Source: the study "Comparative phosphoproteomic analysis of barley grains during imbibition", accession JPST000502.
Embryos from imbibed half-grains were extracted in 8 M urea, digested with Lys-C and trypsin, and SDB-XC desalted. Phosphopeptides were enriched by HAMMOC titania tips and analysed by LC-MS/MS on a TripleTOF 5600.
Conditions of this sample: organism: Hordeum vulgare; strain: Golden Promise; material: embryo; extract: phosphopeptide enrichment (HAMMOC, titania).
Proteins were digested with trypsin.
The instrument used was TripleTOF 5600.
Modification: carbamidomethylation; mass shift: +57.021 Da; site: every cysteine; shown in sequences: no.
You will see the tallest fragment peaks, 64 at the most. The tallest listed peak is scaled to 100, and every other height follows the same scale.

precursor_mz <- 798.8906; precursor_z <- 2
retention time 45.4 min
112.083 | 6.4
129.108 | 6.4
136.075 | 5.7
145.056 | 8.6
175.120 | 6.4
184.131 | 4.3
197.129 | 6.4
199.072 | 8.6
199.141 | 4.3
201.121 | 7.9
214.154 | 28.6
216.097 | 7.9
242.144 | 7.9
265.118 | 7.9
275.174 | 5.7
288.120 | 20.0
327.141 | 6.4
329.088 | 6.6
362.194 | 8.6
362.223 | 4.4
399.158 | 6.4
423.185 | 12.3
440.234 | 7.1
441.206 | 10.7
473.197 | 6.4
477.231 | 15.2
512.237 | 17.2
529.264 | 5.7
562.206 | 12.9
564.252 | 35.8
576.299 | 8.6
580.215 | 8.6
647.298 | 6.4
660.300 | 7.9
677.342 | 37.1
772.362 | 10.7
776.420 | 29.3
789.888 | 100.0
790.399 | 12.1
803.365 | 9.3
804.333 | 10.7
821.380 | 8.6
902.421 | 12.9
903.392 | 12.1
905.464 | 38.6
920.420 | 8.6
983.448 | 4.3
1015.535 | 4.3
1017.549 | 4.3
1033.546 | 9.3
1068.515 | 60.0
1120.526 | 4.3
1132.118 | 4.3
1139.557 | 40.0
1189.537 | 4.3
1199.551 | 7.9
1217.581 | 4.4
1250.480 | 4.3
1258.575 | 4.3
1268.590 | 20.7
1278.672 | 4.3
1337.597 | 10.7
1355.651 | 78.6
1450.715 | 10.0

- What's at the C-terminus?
  It is lysine (K).

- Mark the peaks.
  136.08 [Y immonium] | 214.15 [a2] | 216.10 [SQ internal] | 275.17 [y2] | 288.12 [SEA internal] | 441.21 [b4-NH3] | 477.23 [y4] | 512.24 [b5-NH3] | 529.26 [b5] | 564.25 [y5] | 677.34 [y6] | 776.42 [y7] | 789.89 [precursor-H2O²⁺] | 803.37 [b7-H2O] | 804.33 [b7-NH3] | 821.38 [b7] | 902.42 [b8-H2O] | 903.39 [b8-NH3] | 905.46 [y8] | 920.42 [b8] | 1068.52 [y9] | 1139.56 [y10] | 1217.58 [b11-H2O] | 1268.59 [y11] | 1337.60 [y12-H2O] | 1355.65 [y12] | 1450.72 [y13-H2O]

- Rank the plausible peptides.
  QISEAYEVLSDSQK
Posterior probability: 99%

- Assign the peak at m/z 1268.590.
  You are looking at y11 at m/z 1268.590, which corresponds to the last 11 residues (EAYEVLSDSQK), charge 1+.

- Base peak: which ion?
  m/z: 789.888 | Ion: precursor-H2O²⁺ | Description: the whole peptide after loss of water

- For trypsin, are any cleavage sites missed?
  Missed cleavages: none.